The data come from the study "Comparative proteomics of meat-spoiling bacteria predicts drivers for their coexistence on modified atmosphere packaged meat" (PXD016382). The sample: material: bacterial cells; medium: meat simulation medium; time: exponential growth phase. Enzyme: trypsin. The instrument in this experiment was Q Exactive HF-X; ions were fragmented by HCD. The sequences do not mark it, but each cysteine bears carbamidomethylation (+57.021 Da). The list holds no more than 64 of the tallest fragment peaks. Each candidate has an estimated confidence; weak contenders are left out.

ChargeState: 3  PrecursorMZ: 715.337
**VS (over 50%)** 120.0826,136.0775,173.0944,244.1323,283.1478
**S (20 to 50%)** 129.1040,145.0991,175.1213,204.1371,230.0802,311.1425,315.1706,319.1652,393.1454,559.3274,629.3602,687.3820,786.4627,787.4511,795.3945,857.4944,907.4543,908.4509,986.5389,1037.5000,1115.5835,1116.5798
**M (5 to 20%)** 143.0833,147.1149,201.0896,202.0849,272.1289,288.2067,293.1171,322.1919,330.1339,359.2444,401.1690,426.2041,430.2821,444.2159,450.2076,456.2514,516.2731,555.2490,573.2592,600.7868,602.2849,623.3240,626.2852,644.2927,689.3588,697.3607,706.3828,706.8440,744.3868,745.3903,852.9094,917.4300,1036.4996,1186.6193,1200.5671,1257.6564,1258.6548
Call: FYEDPDTGIKYDHLMN(deam)GK
Estimated probability: 90%
Mods: deamidation on N16 | Calculated monoisotopic mass: 2142.9568 Da | Intensity explained: 32% | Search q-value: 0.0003 | Protein: FAD:protein FMN transferase (RAK27_12655, A0AAW9K188) | Location: 268-285 | Measured neutral mass: 2142.989 Da | Order not fixed by the main ion series: F1-Y2, P5-D6, T7-L14
What each peak is: 120.08 imm(F), 129.10 y(1)-H2O, 136.08 imm(Y), 147.11 y(1), 204.14 y(2), 283.15 a(2), 311.14 b(2), 319.17 y(3), 450.21 y(4), 689.36 y(12)(2+), 795.39 y(14)(2+), 852.91 y(15)(2+), 917.43 y(16)(2+)